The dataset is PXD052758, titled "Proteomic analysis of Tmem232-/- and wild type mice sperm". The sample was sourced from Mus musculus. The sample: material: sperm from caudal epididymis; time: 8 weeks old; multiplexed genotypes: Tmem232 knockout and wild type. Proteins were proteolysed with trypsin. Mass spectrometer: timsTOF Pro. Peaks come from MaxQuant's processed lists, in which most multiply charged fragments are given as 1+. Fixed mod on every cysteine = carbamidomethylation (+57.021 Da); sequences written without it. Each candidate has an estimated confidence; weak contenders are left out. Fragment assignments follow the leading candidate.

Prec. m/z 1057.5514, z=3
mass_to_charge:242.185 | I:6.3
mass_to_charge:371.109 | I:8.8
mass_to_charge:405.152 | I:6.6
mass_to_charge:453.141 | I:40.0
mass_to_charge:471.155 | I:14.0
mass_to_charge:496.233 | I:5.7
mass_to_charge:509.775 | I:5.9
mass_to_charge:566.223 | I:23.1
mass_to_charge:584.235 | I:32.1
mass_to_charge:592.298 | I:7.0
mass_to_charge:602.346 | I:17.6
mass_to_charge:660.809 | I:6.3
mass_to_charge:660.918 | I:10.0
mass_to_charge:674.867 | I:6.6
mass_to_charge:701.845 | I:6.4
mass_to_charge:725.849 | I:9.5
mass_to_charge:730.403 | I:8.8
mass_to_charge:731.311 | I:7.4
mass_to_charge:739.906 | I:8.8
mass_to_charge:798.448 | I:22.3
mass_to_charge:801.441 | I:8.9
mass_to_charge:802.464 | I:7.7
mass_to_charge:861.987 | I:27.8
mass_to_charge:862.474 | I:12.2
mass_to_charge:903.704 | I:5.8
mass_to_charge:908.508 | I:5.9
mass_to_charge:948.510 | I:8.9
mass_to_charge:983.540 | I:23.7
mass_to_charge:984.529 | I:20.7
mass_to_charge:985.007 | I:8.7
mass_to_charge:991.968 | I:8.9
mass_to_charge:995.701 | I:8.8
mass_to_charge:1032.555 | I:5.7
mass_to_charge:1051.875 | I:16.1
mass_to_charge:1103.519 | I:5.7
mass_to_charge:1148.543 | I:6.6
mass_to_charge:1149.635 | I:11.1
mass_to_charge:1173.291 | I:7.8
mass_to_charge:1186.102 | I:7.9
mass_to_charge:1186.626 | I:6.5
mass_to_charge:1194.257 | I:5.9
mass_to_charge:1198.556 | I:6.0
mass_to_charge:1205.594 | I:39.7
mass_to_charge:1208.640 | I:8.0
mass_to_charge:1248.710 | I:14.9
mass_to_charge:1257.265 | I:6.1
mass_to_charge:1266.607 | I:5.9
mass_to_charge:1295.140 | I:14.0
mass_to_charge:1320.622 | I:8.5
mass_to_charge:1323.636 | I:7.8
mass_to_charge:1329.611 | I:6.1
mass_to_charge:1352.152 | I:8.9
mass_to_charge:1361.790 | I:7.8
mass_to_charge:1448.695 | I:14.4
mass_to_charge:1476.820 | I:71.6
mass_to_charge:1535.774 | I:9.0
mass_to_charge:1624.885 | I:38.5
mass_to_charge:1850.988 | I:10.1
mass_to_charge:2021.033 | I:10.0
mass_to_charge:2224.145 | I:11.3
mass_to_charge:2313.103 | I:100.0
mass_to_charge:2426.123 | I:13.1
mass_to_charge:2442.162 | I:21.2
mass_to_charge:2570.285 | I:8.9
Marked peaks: [(602.346, "y6"), (730.403, "y7 +Q"), (801.441, "y8 +A"), (948.510, "y9 +F"), (1205.594, "y11 +PC"), (1320.622, "y12 +D"), (660.809, "y12 2+"), (1448.695, "y13 +Q"), (242.185, "b2 +KL"), (1149.635, "b9"), (1248.710, "b10 +V"), (1361.790, "b11 +L"), (1476.820, "b12 +D"), (861.987, "b14 2+ +FV"), (1850.988, "b15 +Q"), (983.540, "b16 2+ +D"), (1295.140, "y23-NH3 2+"), (1051.875, "prec-NH3 3+")]
Match: KLWHQLTLEVLDFVQDPCFAQGDGLIK (fairly high, 90%)
Modifications: only the fixed ones
Molecular formula: C146H224N36O41S
Calculated mass: 3169.6270 Da
Precursor mass error: +1.7 ppm
Share of listed intensity explained: 35%
Bonds covered: 12 of 26
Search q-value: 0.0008
Protein: 26S proteasome non-ATPase regulatory subunit 13 (Psmd13, Q9WVJ2)
Taxon: Mus musculus